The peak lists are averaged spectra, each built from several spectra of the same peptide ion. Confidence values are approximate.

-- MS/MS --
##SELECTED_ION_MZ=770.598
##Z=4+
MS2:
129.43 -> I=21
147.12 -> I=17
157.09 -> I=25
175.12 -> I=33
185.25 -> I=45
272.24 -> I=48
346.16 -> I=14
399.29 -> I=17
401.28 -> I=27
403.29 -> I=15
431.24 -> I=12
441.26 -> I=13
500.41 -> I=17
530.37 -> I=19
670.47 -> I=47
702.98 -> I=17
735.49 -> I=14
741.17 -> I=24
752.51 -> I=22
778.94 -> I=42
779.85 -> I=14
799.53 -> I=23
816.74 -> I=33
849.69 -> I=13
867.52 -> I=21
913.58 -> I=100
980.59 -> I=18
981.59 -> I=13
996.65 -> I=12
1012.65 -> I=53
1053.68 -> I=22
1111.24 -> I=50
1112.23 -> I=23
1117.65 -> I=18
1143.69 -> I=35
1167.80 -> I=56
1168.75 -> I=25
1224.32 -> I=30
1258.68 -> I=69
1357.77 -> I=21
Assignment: SSSGGGTVILDDC[+57.0215]NFHESVHLDSFDIDR - probable, 90%
Modified residues: carbamidomethylation on C13
Calculated monoisotopic mass: 3078.3625 Da
Matched intensity: 46%
Backbone bonds with an ion: 9 of 27
Peak identities: 403.29 y3 +IDR, 752.51 y6 +SFD, 867.52 y7 +D, 980.59 y8 +L, 1117.65 y9 +H, 1053.68 y17++, 702.98 y17+++, 1111.24 y18++ +D, 741.17 y18+++, 1167.80 y19++ +L, 778.94 y19+++, 1224.32 y20++ +I, 816.74 y20+++, 272.24 y2-H2O, 500.41 y4-H2O, 147.12 a2, 157.09 b2-H2O or y1-H2O, 175.12 y1 or b2, 981.59 y8 iso1

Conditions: Organism(s): Zea mays. Fragmentation technique: HCD. Fragment m/z values are accurate only to about 0.5.